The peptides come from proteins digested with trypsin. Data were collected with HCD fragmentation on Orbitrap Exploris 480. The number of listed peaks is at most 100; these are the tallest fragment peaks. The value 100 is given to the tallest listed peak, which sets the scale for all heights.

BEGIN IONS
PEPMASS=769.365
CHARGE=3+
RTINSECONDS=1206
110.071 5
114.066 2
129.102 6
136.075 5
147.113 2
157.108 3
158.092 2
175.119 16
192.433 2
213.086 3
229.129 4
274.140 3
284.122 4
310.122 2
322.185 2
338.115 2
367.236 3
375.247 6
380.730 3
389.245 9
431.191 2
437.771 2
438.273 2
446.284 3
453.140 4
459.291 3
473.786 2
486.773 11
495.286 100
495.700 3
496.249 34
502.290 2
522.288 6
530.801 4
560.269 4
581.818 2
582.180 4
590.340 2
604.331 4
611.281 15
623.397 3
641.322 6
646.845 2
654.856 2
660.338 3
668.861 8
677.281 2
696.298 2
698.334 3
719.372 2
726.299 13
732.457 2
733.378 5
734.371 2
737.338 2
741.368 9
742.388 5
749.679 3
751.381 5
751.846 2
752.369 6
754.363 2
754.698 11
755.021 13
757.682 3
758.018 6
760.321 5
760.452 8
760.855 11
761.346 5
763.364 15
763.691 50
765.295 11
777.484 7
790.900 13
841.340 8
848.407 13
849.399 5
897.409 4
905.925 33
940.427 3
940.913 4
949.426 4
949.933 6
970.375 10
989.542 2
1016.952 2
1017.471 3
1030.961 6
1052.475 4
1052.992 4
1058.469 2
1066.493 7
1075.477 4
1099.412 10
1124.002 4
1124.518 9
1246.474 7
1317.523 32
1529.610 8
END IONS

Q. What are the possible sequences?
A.
  RLRLTHPDAFEEDDDSYAR	very strong

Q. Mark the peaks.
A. {"b8 2+": 495.29, "precursor-NH3 3+": 763.69, "y4": 496.25, "b15 2+": 905.93, "y11": 1317.52, "y1": 175.12, "precursor-H2O 3+": 763.36, "y5": 611.28, "b14 2+": 848.41, "b13 2+": 790.90, "y6": 726.30, "b8-NH3 2+": 486.77, "y13 2+": 765.30, "y9": 1099.41, "y8": 970.38, "b6 2+": 389.25, "b11 2+": 668.86, "b6-NH3": 760.45, "y7": 841.34, "y13": 1529.61, "b18 2+": 1066.49, "y10": 1246.47, "b6": 777.48, "b9-NH3 2+": 522.29, "b16 2+ M+1": 949.93, "b17 2+": 1030.96, "imm H": 110.07, "imm Y": 136.08, "b12 2+": 733.38, "b10 2+": 604.33, "y16 2+": 940.91, "b9 2+": 530.80, "y2-NH3": 229.13, "y18 2+": 1075.48, "b16 2+": 949.43, "b15-NH3 2+": 897.41, "int PDA": 284.12, "b11-NH3 2+": 660.34, "b16-H2O 2+": 940.43, "y1-H2O": 157.11, "int PD": 213.09, "b5-NH3": 623.40, "b6-NH3 2+": 380.73, "int PDAF": 431.19, "b7 2+ M+1": 438.27, "b7 2+": 437.77, "y1-NH3": 158.09}